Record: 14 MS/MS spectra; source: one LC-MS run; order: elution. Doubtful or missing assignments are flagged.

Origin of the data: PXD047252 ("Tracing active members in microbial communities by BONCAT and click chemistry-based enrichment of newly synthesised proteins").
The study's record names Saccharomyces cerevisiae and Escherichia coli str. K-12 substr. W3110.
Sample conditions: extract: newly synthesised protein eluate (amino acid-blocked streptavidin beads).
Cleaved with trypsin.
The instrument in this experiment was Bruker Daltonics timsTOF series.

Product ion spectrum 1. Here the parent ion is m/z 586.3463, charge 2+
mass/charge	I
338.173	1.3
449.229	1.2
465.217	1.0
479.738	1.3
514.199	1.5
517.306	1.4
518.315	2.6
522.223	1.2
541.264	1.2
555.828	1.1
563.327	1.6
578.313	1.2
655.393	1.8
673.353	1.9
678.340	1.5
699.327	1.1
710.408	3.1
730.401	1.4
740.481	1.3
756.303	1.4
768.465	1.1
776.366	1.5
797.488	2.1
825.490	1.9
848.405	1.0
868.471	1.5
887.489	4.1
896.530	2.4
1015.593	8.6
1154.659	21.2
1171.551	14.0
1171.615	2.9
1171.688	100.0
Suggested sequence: RKLQELGATR 90%
Peaks accounted for:
- 1171.688: precursor+
- 1015.593: y9+
- 887.489: y8+
- 896.530: b8+
- 825.490: b7+
- 655.393: b5+
- 517.306: y5+
- 768.465: b6+

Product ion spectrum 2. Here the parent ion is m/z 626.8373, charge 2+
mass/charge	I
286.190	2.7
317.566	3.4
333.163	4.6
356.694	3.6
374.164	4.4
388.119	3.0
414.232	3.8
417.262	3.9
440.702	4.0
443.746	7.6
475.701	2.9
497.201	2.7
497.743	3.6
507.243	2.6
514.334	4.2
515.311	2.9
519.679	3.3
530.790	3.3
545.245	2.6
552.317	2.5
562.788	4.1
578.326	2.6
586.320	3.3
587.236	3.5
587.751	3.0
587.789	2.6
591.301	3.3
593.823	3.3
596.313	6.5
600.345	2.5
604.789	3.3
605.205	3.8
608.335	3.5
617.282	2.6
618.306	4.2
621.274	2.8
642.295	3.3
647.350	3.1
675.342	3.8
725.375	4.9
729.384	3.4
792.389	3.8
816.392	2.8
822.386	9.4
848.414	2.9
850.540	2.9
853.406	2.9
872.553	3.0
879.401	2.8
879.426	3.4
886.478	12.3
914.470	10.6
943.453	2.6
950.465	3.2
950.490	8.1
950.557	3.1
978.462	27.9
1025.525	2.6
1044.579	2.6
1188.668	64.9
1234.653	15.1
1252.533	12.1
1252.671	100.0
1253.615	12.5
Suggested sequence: FLREEM(ox)GVKK 90%
Peaks accounted for:
- 1252.671: precursor+
- 978.462: b8+
- 914.470: b8-CH4SO+
- 822.386: b6+
- 514.334: y5-CH4SO+
- 417.262: b3+
- 675.342: b5+
- 647.350: a5+
- 879.401: b7+
- 578.326: y5+

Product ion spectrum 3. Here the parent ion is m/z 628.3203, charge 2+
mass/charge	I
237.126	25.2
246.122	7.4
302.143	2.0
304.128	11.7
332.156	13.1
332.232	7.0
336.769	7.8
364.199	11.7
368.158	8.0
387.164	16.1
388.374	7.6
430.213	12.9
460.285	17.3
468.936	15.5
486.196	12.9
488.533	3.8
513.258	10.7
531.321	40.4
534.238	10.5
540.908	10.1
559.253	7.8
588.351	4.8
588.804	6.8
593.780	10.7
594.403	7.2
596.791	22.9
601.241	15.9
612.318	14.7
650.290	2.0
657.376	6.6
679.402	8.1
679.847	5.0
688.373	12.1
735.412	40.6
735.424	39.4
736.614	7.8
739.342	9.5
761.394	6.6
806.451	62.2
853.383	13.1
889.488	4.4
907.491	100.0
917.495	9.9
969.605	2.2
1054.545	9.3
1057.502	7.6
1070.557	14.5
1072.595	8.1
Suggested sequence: GQYTAGFAQGKK 99%
Peaks accounted for:
- 907.491: y9+
- 806.451: y8+
- 735.412: y7+
- 531.321: y5+
- 460.285: y4+
- 1070.557: y10+
- 332.232: y3+
- 889.488: y9-H2O+

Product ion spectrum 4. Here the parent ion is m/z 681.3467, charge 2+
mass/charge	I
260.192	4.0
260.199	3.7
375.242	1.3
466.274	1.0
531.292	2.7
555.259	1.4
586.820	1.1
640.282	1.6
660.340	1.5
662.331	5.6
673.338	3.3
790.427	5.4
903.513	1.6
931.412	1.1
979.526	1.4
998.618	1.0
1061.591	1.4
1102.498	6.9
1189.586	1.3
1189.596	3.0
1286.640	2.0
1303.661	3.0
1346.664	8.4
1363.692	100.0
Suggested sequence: GNEGTIKTADDLK 90%
Peaks accounted for:
- 1102.498: b11+
- 662.331: y6+
- 790.427: y7+
- 260.199: y2+
- 531.292: y10++
- 1286.640: y12-H2O+
- 903.513: y8+
- 1061.591: y10+
- 586.820: y11-H2O++

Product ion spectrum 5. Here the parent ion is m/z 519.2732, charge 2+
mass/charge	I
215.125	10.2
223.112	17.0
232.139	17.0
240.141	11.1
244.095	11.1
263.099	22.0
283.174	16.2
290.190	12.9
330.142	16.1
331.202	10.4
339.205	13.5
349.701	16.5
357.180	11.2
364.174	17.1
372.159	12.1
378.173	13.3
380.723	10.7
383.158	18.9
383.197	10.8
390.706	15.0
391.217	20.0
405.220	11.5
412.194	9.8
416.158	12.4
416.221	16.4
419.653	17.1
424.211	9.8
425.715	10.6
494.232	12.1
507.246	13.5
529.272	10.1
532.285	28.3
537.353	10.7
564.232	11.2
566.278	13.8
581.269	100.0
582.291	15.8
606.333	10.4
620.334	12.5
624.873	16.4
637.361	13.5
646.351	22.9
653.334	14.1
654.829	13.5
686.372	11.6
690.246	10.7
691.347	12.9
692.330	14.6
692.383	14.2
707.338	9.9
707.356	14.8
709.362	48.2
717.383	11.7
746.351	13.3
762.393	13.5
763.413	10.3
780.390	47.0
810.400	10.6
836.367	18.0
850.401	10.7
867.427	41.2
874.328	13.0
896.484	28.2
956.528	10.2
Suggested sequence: GLSAKSFDGR 99%
Peaks accounted for:
- 581.269: y5+
- 709.362: y6+
- 780.390: y7+
- 867.427: y8+
- 232.139: y2+
- 330.142: y3-NH3+
- 390.706: y7++
- 692.330: y6-NH3+
- 762.393: y7-H2O+
- 691.347: y6-H2O+
- 494.232: y4+
- 564.232: y5-NH3+
- 850.401: y8-NH3+
- 425.715: y8-NH3++

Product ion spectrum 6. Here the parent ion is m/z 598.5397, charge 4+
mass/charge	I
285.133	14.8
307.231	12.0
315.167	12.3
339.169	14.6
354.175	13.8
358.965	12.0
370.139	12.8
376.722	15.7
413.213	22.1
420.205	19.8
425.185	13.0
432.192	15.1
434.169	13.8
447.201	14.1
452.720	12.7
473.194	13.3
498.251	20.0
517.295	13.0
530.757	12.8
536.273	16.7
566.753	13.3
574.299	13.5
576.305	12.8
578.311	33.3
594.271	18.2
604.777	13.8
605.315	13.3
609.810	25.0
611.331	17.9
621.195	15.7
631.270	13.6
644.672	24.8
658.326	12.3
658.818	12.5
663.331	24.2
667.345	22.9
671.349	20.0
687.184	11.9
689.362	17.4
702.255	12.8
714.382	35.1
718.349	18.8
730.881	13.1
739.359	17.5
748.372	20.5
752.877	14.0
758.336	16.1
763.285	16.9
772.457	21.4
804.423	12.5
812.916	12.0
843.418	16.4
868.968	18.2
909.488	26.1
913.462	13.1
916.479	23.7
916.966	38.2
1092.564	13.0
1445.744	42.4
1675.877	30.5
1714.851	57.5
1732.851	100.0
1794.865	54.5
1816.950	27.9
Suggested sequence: DGQC(cam)VVGTELNATHHRPVSEGK 90%
Peaks accounted for:
- 1732.851: y16+
- 1714.851: y16-H2O+
- 1445.744: y13+
- 714.382: y13-H2O++
- 1675.877: y15+
- 909.488: y8+
- 609.810: y11++
- 916.479: y17++
- 420.205: y4+
- 594.271: precursor-NH3++++
- 574.299: y10++
- 315.167: y3-H2O+
- 658.326: y12-NH3++

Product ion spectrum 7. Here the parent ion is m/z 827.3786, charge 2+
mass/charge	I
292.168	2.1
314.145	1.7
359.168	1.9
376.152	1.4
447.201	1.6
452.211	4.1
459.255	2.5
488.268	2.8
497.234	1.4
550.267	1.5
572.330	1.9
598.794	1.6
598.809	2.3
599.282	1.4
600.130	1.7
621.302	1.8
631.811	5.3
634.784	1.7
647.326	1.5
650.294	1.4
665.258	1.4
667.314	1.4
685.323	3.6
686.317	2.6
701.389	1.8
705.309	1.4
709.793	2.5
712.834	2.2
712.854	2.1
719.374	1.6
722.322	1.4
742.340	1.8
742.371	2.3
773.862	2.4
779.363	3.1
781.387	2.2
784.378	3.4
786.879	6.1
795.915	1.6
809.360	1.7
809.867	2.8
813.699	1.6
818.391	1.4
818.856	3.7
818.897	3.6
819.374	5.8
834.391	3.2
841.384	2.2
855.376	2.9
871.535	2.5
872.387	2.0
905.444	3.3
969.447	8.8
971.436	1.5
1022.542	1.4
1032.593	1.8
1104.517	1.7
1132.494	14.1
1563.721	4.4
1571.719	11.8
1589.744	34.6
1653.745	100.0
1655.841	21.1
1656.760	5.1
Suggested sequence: ETYKYADM(ox)LAM(ox)SAK 60%
Peaks accounted for:
- 1653.745: precursor+
- 1132.494: y10+
- 969.447: y9+
- 452.211: y4+
- 818.856: precursor-NH3++
- 685.323: b5+
- 905.444: y9-CH4SO+
- 459.255: y5-CH4SO+
- 709.793: b12-H2O++
- 719.374: y7-CH4SO+
- 376.152: b3-H2O+
- 667.314: b5-H2O+

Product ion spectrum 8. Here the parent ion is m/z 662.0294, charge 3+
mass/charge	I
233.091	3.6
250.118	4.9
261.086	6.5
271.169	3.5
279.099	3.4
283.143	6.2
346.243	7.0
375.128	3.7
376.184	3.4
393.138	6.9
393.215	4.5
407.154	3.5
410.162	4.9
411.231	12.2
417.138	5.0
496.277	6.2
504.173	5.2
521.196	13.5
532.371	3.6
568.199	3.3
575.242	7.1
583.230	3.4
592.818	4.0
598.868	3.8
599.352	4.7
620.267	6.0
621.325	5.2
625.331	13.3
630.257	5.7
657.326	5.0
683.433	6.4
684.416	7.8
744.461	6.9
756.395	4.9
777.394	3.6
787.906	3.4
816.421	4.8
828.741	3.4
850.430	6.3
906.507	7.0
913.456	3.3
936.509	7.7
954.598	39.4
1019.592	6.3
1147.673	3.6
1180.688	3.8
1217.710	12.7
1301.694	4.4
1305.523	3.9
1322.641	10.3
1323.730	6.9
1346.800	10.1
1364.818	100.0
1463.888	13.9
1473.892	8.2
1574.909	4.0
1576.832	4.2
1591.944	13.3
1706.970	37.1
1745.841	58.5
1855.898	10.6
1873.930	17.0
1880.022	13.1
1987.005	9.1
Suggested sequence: NYDQVPANKPIVDAIKAK 90%
Peaks accounted for:
- 1364.818: y13+
- 954.598: y9+
- 1706.970: y16+
- 1463.888: y14+
- 521.196: b4+
- 1591.944: y15+
- 411.231: int(PANK)
- 1346.800: y13-H2O+
- 346.243: y3+
- 393.138: b3+
- 744.461: y7+
- 261.086: b2-NH3+
- 496.277: int(PIVDA)
- 620.267: b5+
- 504.173: b4-NH3+
- 250.118: a2+
- 1574.909: y15-NH3+
- 598.868: y11++
- 375.128: b3-H2O+
- 407.154: int(YDQ)

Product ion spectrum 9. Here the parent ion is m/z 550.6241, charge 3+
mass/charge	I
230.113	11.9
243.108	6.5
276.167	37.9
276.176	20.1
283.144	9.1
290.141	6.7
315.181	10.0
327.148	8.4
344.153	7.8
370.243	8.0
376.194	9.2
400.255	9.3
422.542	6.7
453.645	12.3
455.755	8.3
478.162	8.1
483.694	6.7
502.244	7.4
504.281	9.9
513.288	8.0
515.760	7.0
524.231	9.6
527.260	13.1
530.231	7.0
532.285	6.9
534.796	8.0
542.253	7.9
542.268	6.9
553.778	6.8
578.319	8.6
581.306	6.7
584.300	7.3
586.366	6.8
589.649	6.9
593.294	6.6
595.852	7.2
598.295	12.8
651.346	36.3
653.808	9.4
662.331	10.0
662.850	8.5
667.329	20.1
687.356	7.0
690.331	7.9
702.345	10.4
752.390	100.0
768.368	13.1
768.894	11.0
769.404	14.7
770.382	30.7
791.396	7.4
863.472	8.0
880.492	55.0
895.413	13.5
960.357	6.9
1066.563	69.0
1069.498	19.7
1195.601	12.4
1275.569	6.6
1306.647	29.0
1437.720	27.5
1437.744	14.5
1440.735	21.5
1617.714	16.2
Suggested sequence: LVNQEWKTFLDTR 99%
Peaks accounted for:
- 752.390: y6+
- 1066.563: y8+
- 880.492: y7+
- 276.167: y2+
- 651.346: y5+
- 770.382: b6+
- 1306.647: y10-NH3+
- 1437.720: y11+
- 1195.601: y9+
- 768.894: y12++
- 315.181: int(WK)
- 662.331: y10++
- 504.281: y4+
- 863.472: y7-NH3+
- 584.300: b5+
- 243.108: int(NQ)

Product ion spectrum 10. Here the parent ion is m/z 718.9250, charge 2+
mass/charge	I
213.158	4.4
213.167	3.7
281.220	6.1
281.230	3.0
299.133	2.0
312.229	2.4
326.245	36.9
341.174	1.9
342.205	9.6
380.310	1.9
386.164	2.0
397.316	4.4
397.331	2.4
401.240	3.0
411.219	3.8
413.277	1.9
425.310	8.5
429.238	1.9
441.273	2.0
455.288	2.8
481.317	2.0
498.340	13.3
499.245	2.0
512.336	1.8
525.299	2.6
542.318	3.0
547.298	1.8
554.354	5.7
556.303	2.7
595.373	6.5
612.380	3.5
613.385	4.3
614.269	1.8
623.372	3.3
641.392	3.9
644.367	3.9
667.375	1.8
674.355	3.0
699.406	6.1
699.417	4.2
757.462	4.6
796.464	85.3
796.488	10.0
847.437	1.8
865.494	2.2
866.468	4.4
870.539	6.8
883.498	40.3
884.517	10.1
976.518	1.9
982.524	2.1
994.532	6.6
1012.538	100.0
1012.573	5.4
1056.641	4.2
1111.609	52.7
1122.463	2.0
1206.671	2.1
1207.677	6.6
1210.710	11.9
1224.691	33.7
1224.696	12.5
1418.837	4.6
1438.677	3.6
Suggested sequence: LVLVESPSNPLLR 99%
Peaks accounted for:
- 1012.538: y9+
- 796.464: y7+
- 1111.609: y10+
- 883.498: y8+
- 326.245: b3+
- 498.340: y4+
- 1224.696: y11+
- 425.310: b4+
- 994.532: y9-H2O+
- 1207.677: y11-NH3+
- 554.354: b5+
- 866.468: y8-NH3+
- 213.158: b2+
- 397.316: a4+
- 699.417: y6+
- 641.392: b6+
- 612.380: y5+
- 623.372: b6-H2O+
- 556.303: y10++
- 312.229: int(VLV)
- 865.494: y8-H2O+
- 1206.671: y11-H2O+
- 481.317: y4-NH3+
- 299.133: int(PSN)
- 386.164: int(SPSN)
- 441.273: int(VLVE)
- 547.298: y10-H2O++

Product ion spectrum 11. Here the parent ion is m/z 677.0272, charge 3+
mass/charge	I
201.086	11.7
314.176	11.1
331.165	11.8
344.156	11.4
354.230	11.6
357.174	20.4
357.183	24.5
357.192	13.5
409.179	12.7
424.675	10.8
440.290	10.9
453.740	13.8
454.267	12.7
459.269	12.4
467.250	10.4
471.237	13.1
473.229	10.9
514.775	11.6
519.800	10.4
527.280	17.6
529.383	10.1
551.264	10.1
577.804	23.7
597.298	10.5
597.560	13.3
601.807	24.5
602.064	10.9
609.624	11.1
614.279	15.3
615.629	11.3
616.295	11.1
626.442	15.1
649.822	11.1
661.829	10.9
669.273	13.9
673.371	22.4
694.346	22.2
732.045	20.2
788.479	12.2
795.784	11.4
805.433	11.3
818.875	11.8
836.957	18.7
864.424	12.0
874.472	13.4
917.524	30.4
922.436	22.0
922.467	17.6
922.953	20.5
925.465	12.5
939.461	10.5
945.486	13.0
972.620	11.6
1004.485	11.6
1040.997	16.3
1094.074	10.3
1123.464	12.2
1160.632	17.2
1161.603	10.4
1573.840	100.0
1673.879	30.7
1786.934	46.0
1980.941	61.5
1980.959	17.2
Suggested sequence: GALDVGATAINEEMKLAAVR 90%
Peaks accounted for:
- 1573.840: y15+
- 917.524: y8+
- 357.174: b4+
- 836.957: y16++
- 1160.632: y10+
- 459.269: y8++
- 788.479: y7+
- 514.775: y9-H2O++

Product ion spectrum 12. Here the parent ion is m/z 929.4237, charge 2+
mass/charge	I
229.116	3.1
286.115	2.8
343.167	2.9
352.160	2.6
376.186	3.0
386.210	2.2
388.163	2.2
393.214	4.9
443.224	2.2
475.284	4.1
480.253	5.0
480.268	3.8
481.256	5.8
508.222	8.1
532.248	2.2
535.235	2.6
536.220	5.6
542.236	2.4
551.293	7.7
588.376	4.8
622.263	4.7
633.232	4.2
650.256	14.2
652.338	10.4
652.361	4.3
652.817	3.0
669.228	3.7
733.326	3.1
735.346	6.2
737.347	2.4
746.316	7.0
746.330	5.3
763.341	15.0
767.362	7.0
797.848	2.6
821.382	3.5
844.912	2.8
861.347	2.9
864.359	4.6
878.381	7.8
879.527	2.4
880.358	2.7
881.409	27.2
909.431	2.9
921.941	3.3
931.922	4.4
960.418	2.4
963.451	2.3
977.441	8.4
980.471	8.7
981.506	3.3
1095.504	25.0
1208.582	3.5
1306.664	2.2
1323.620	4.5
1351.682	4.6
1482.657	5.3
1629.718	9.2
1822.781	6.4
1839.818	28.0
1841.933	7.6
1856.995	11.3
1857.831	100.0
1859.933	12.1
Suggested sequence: LDFC(cam)NLDVNDTAAFSR 99%
Peaks accounted for:
- 1857.831: precursor+
- 881.409: y8+
- 1095.504: y10+
- 763.341: b6+
- 650.256: b5+
- 652.338: y6+
- 1629.718: y14+
- 980.471: y9+
- 977.441: b8+
- 508.222: a4+
- 878.381: b7+
- 551.293: y5+
- 746.316: b6-NH3+
- 767.362: y7+
- 735.346: a6+
- 536.220: b4+
- 1482.657: y13+
- 480.253: y4+
- 622.263: a5+
- 864.359: y15-NH3++
- 633.232: b5-NH3+
- 1208.582: y11+
- 733.326: y13-NH3++
- 229.116: b2+
- 652.817: y12-H2O++
- 376.186: b3+
- 861.347: b7-NH3+
- 535.235: int(FC(cam)NL)
- 960.418: b8-NH3+
- 963.451: y9-NH3+
- 388.163: int(C(cam)NL)

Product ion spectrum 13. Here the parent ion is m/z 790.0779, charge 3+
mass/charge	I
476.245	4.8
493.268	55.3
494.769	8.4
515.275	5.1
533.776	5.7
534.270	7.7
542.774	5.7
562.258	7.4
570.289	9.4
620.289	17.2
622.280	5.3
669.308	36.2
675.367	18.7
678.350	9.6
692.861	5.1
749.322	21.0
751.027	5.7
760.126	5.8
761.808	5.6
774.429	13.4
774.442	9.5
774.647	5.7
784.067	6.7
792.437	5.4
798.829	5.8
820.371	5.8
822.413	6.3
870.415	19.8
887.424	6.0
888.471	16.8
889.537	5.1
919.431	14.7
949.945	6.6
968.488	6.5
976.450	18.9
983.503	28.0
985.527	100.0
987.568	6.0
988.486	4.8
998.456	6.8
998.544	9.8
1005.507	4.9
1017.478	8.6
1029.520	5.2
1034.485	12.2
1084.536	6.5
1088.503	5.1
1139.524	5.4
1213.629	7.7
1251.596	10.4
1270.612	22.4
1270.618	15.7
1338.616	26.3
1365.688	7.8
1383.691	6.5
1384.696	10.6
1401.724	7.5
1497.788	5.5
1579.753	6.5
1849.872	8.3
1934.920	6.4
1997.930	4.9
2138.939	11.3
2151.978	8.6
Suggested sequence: DTKLGPEEITADIPNVGEAALSK 90%
Peaks accounted for:
- 985.527: y10+
- 493.268: y10++
- 983.503: b9+
- 870.415: b8+
- 675.367: y7+
- 888.471: y9+
- 1270.618: b12+
- 774.429: y8+
- 1384.696: b13+ iso1
- 1365.688: b13-H2O+
- 534.270: b10-NH3++
- 1213.629: y12+
- 784.067: precursor-H2O+++
- 1084.536: b10+
- 1383.691: b13+
- 968.488: y10-NH3+
- 533.776: b10-H2O++
- 542.774: b10++
- 515.275: b5+
Likely interfering peptide: TLC(cam)VVQEGFPTYGGLEGGAMER, 3+, precursor 791.04. Ions: y7+ 749.322, b8+ 887.424, y10+ 976.450, b9+ 1034.485

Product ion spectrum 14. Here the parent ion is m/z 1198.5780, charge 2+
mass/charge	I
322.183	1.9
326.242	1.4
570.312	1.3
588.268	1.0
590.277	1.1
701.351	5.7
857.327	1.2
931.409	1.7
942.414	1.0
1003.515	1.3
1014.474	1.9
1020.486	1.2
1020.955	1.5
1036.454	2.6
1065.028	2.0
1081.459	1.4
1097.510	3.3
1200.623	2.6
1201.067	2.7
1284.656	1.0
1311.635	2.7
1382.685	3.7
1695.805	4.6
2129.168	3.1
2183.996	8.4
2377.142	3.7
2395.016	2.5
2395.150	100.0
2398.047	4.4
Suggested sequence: VIIMDEPTDALTDTETESLFR 90%
Peaks accounted for:
- 2183.996: y19+
- 701.351: b6+
- 1695.805: y15+
- 1382.685: y12+
- 1097.510: y9+
- 1311.635: y11+
- 322.183: y2+
- 1014.474: b9+
- 326.242: b3+